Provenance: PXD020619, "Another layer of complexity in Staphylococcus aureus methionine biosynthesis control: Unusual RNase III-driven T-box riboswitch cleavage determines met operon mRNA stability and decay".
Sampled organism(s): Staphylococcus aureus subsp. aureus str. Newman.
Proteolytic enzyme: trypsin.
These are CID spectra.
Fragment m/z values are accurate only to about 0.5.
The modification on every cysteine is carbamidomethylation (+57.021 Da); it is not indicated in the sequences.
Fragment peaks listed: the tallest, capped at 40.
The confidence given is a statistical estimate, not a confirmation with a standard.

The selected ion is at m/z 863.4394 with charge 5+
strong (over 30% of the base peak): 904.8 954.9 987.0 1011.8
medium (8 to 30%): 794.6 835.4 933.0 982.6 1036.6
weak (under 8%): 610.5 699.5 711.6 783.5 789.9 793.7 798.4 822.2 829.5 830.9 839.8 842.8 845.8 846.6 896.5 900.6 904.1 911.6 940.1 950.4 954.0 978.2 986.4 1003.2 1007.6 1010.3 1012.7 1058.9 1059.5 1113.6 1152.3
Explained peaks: no assignments
Matches: no peptide assigned
Observed mass: 4312.161 Da